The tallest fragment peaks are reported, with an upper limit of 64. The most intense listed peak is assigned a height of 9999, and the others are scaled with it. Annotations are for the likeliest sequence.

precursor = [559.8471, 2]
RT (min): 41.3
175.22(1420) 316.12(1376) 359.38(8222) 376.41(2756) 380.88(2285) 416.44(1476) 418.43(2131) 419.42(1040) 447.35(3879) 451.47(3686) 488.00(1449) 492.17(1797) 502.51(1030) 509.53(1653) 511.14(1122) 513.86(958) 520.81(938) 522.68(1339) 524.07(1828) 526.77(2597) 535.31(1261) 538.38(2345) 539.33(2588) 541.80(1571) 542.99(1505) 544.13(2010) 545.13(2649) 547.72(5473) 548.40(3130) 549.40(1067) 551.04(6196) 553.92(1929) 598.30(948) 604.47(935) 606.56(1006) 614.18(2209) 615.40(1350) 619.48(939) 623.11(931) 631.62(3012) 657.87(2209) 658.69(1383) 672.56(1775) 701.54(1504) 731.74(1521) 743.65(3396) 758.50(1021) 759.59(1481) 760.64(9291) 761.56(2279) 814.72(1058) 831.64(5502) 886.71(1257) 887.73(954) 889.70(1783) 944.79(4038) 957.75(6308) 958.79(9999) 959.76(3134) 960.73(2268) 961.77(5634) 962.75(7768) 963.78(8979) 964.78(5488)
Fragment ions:
175.22 y1 +R
359.38 y3 +AL
672.56 y6 +LAE
743.65 y7 +A
376.41 b1 +[TMTpro]-A
447.35 b2 +A
631.62 b4 +LA
760.64 b5 +E
831.64 b6 +A
944.79 b7 +L
551.04 precursor-H2O²⁺
761.56 b5 isotope
Top candidate: [TMTpro]-AALAEALR
Probability: 98%
Elemental formula: C43[13C]7H88N12[15N]2O14
Calculated monoisotopic mass: 1117.6780 Da
Explained intensity: 29%
Order not shown by the fragments: L3-A4

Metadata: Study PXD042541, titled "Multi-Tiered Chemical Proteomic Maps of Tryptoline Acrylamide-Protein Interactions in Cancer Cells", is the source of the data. Sample: Homo sapiens. Human cancer cells treated with alkynylated stereoprobes; labelled proteins enriched and analysed by multiplexed chemoproteomic LC-MS/MS on Orbitrap Fusion/Eclipse. Experimental condition: strain: Ramos; material: cells. The digest was prepared with trypsin. Precursors were fragmented using CID. Low-resolution MS/MS; allow 0.5 m/z on fragment masses.